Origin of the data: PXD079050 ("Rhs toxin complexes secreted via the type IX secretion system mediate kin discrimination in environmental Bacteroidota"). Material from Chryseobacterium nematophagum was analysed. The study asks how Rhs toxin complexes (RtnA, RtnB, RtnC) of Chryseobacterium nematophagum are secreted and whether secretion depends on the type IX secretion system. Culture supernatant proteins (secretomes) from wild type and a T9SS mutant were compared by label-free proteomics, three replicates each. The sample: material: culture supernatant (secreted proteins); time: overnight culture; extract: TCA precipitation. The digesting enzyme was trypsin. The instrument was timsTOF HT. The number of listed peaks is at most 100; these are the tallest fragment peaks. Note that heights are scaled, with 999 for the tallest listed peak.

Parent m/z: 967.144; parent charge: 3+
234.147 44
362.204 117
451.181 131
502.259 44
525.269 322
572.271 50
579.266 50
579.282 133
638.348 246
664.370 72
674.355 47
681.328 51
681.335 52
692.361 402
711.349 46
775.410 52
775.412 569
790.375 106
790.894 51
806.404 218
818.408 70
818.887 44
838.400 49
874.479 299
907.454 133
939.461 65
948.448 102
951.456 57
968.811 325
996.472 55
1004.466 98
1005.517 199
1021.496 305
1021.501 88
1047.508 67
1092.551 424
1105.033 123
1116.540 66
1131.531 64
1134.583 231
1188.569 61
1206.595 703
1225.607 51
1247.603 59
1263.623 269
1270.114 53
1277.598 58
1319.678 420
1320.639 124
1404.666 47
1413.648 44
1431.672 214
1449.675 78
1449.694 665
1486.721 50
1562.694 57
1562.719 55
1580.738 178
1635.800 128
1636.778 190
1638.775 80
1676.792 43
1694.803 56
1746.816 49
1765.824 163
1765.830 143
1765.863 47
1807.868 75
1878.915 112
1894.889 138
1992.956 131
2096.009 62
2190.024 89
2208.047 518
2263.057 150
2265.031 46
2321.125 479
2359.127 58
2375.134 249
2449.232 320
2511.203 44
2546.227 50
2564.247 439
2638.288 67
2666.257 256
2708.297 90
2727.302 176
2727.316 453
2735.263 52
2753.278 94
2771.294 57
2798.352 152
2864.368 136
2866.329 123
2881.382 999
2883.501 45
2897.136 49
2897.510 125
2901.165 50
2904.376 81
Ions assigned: y2 at 234.147; y3 at 362.204; y4 at 525.269; y5 at 638.348; y6 at 775.410; y7 at 874.479; y8 at 1005.517; y9 at 1092.551; y10 at 1206.595; y11 at 1319.678; y14 at 1636.778; y14^2 at 818.887; y15 at 1765.824; y16 at 1878.915; y17 at 1992.956; y18^2 at 1047.508; y19 at 2208.047; y20 at 2321.125; y21 at 2449.232; y22 at 2564.247; y23 at 2727.316; y24 at 2798.352; b4 at 451.181; b5 at 579.282; b6 at 692.361; b7 at 806.404; b8 at 907.454; b9 at 1021.496; b10 at 1134.583; b11 at 1263.623; b12 at 1320.639; b13 at 1449.694; b14 at 1580.738; b16 at 1807.868; b17 at 1894.889; b20^2 at 1131.531; b21 at 2375.134; b23 at 2666.257; b24 at 2753.278; y19-H2O at 2190.024; y22-H2O at 2546.227; b6-H2O at 674.355; b9-NH3 at 1004.466; b13-H2O at 1431.672; b14-H2O at 1562.719; b15-NH3 at 1676.792; b15-H2O^2 at 838.400; b24-H2O at 2735.263; a6 at 664.370
Candidate peptides:
#1 TAYDKINTNLEGEMLNSMVHLYQSK, probability 99%
Modifications: none
Elemental formula: C125H199N33O42S2
Theoretical neutral mass: 2898.3892 Da
Cleavages seen: 24 of 24
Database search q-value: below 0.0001
Observed mass: 2898.410 Da
Order not fixed by the main ion series: none